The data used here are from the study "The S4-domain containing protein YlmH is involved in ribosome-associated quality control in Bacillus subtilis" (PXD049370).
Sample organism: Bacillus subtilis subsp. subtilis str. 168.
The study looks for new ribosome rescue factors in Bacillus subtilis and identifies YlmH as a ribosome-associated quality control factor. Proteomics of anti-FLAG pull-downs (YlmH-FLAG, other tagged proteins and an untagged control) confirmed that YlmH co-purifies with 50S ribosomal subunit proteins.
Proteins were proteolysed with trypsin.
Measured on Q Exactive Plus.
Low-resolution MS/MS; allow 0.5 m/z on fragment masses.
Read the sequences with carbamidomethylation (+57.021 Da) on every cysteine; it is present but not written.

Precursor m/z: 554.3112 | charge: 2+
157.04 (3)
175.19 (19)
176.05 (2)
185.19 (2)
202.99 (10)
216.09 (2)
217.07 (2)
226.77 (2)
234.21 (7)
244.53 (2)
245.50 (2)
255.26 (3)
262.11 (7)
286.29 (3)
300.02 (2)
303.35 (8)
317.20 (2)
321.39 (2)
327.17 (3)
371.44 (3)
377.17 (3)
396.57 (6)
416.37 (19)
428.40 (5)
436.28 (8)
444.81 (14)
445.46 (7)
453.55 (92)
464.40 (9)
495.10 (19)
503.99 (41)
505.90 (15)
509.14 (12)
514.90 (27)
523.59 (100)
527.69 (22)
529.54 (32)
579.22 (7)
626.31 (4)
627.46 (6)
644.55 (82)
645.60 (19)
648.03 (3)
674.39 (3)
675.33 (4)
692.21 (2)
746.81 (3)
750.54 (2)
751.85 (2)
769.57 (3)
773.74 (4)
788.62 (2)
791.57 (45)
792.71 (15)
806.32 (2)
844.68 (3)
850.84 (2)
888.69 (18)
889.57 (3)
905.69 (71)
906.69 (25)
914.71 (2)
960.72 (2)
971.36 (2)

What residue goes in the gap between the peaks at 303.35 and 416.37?
The gap equals 113.02 and corresponds to leucine or isoleucine (L/I), which has a residue mass of 113.08.

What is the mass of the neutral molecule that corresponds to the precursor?
By the relation M = (m/z − 1.00728) × 2, M is 1106.608 Da.

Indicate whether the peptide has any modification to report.
No, there is none to report.

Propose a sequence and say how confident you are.
TTNFDILKR - 99%

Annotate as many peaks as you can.
y2: 303.35
y3: 416.37
y4: 529.54
y5: 644.55
y6: 791.57
y7: 905.69
y7^2: 453.55
y8^2: 503.99
b3: 317.20
b4: 464.40
b5: 579.22
y2-NH3: 286.29
y5-NH3: 627.46
y7-NH3: 888.69
y8-H2O^2: 495.10
b2-H2O: 185.19
b6-H2O: 674.39
b6-NH3: 675.33
a2 or y1: 175.19
y5 M+1: 645.60
y6 M+1: 792.71
y7-NH3 M+1: 889.57
y7 M+1: 906.69

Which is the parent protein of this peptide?
Cell cycle protein GpsB (gpsB, P0CI74), residues 75 to 83.

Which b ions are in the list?
b3, b4 and b5.